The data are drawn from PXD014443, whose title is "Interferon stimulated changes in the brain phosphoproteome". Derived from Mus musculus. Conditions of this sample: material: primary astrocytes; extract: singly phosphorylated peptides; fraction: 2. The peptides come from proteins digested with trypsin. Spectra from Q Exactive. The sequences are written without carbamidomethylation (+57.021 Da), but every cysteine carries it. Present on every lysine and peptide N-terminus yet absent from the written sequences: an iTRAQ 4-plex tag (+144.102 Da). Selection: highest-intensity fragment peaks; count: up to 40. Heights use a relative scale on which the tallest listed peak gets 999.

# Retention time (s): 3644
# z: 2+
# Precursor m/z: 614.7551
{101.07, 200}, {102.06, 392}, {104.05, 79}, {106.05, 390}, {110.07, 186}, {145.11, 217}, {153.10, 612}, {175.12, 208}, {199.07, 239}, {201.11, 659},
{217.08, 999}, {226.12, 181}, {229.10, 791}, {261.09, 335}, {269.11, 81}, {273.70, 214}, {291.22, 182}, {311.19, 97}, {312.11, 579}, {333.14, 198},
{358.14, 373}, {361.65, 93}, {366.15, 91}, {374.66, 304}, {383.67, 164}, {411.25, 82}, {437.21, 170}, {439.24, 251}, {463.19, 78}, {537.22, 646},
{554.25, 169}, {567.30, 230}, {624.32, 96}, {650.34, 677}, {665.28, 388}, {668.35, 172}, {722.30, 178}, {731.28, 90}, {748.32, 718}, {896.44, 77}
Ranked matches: {"S[Phospho]PQQTPMES": 0.99}
Modifications: phosphorylation on S1
Monoisotopic mass: 1227.4965 Da
Precursor mass error: -0.7 ppm
Bonds covered: 5 of 8
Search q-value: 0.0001
Measured neutral mass: 1227.496 Da
Fragment annotation:
y1	106.05
y4	463.19
b1	312.11
b3	537.22
b4	665.28
y2-H2O	217.08
b2-H3PO4	311.19
b3-H3PO4	439.24
b4-H3PO4	567.30
b5-H3PO4	668.35
b5-H2O	748.32
b7-H3PO4	896.44
internal PME	358.14
imm. Q	101.07
imm. E	102.06
imm. M	104.05
tag ion	145.11